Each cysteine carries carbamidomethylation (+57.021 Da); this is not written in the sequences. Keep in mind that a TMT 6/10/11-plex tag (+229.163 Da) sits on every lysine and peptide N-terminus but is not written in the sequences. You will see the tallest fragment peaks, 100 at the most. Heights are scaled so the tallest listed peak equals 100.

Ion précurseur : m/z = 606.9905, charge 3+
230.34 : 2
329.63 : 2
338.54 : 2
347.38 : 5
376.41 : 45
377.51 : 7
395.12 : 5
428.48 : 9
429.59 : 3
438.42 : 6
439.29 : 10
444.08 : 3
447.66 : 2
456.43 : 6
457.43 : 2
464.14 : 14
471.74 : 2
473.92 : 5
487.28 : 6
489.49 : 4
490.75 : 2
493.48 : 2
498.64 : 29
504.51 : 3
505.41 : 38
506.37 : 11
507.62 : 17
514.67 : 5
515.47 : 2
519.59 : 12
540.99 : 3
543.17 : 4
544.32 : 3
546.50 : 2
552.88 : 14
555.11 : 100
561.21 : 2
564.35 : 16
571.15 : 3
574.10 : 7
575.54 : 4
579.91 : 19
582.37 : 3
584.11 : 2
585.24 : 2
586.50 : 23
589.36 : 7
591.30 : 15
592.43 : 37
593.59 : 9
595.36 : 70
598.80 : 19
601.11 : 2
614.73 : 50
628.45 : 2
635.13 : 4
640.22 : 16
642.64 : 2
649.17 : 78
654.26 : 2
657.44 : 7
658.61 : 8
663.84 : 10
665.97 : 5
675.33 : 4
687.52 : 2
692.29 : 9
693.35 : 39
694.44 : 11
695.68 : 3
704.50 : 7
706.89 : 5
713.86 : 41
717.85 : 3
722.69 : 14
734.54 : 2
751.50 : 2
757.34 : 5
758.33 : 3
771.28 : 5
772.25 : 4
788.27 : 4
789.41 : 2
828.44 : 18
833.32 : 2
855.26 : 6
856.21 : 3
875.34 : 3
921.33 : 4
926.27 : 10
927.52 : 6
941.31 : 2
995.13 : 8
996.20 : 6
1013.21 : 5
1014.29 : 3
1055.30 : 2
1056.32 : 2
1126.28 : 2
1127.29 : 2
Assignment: DM[+15.9949]SLYASLTSEK [very strong, 99%]
Elemental formula: C73[13C]8H133N15[15N]2O27S; Precursor error: +0.6 ppm; Backbone bonds with an ion: 8 of 11; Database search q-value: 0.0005; Protein match: Microtubule-associated protein 1B (MAP1B, P46821); Residues: 1758-1769; Species: Homo sapiens
Ions assigned:
376.41 y1
505.41 y2
592.43 y3
693.35 y4
692.29 b4
428.48 b5^2
926.27 b6
507.62 b7^2
614.73 b9^2
722.69 b11^2
555.11 b8-18^2
649.17 b10-18^2
464.14 b6^2 or a2
377.51 y1 iso1
506.37 y2 iso1
593.59 y3 iso1
694.44 y4 iso1

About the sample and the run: Species of origin: Homo sapiens. Sample details: run type: fraction series; material: hiPSC-derived pancreatic endocrine cells and adult pancreatic islets (mixed in TMT pool); extract: basic pH reversed-phase peptide fraction. Digestion: trypsin. Which instrument and fragmentation? Orbitrap Fusion and CID. Fragment m/z values are accurate only to about 0.5.